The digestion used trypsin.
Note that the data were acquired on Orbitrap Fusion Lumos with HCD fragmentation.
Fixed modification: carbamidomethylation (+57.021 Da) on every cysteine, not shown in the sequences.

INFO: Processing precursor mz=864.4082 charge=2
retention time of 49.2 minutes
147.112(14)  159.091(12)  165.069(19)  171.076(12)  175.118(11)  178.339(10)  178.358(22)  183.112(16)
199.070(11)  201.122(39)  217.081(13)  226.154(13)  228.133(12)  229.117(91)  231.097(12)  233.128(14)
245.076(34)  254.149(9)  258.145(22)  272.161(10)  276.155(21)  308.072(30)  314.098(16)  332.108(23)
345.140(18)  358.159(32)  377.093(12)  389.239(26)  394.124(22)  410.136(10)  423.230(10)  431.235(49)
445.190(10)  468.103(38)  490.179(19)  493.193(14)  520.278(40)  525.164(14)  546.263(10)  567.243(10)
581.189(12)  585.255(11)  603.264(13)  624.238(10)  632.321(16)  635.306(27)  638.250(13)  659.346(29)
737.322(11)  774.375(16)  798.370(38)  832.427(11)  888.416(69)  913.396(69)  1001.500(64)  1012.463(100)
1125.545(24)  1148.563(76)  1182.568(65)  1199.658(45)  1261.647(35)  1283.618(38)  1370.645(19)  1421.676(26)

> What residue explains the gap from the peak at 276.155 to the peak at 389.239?
The step is 113.084; leucine or isoleucine (L/I) has residue mass 113.084 and matches it.

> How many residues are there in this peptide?
The peptide is 15 residues long.

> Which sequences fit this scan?
LDESTGIVDYDMLEK - 99%

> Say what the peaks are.
147.11 [y1]; 276.16 [y2]; 389.24 [y3]; 520.28 [y4]; 635.31 [y5]; 798.37 [y6]; 913.40 [y7]; 1012.46 [y8]; 1125.55 [y9]; 1182.57 [y10]; 1283.62 [y11]; 1370.65 [y12]; 229.12 [b2]; 358.16 [b3]; 445.19 [b4]; 603.26 [b6]; 258.15 [y2-H2O]; 585.26 [b6-H2O]; 201.12 [a2]; 199.07 [int(ES-H2O)]; 217.08 [int(ES)]; 245.08 [int(DE)]; 254.15 [int(TGI-H2O)]; 272.16 [int(TGI)]; 314.10 [int(DES-H2O)]; 332.11 [int(DES)]; 394.12 [int(DYD)]; 410.14 [int(YDM)]; 493.19 [int(VDYD)]; 525.16 [int(DYDM)]
Further peaks fit a co-eluting peptide: M[Oxidation]CCLFINDLDAGAGR [z=2] - 175.12 [y1]; 308.07 [b2]; 431.24 [y5]; 468.10 [b3]; 546.26 [y6]; 581.19 [b4]; 659.35 [y7]; 774.38 [y8]; 888.42 [y9]; 1001.50 [y10]; 1148.56 [y11]; 1261.65 [y12]; 1421.68 [y13]